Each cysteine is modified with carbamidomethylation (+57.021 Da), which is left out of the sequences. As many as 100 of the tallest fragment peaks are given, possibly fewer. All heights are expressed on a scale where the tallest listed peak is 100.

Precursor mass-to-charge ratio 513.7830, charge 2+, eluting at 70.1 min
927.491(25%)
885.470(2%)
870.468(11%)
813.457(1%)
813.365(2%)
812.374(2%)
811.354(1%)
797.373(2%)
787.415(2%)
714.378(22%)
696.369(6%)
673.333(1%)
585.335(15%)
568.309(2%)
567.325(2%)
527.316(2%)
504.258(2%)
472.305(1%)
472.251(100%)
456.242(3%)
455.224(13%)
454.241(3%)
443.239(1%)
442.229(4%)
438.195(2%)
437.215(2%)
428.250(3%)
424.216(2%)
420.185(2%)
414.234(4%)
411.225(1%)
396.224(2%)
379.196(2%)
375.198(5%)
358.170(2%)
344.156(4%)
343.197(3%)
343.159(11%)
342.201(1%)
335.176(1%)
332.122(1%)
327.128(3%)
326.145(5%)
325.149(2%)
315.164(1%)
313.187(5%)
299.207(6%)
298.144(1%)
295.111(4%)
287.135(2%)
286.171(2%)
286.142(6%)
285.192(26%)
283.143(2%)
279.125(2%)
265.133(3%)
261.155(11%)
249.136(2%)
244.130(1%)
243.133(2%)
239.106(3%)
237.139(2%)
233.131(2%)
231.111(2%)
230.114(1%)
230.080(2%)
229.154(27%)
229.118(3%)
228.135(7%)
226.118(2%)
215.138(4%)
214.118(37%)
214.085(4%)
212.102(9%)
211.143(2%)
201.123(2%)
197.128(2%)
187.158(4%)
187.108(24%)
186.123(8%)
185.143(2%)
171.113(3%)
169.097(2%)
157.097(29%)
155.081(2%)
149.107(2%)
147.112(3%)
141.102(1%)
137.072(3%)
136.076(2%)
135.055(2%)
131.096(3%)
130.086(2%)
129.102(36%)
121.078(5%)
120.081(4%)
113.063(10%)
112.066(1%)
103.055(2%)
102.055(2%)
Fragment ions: 147.112 -> y1 +K, 261.155 -> y2 +N, 375.198 -> y3 +N, 472.251 -> y4 +P, 585.335 -> y5 +I, 714.378 -> y6 +E, 870.468 -> y8 +GV, 927.491 -> y9 +G, 157.097 -> b2 +VG, 214.118 -> b3 +G, 313.187 -> b4 +V, 442.229 -> b5 +E, 130.086 -> y1-17, 244.130 -> y2-17, 358.170 -> y3-17, 454.241 -> y4-18, 455.224 -> y4-17, 568.309 -> y5-17, 696.369 -> y6-18, 424.216 -> b5-18, 129.102 -> a2, 186.123 -> a3, 285.192 -> a4, 414.234 -> a5, 201.123 -> internal VE-28, 211.143 -> internal IP, 212.102 -> internal PN, 215.138 -> internal EI-28, 229.118 -> internal VE, 243.133 -> internal EI, 326.145 -> internal PNN, 342.201 -> internal VEI, 343.159 -> internal GGVE, 102.055 -> Imm-E
Putative peptide: VGGVEIPNNK 0.99
Mods: none
Monoisotopic mass: 1025.5506 Da
Mass error: +0.9 ppm
Cleavages seen: 9 of 9
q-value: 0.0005

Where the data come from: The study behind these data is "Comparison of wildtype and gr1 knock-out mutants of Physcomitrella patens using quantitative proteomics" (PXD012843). The origin of the sample is Physcomitrium patens. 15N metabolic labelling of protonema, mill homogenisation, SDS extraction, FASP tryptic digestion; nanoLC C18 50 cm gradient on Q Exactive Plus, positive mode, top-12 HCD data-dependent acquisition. Digest: trypsin. Fragmentation method: HCD.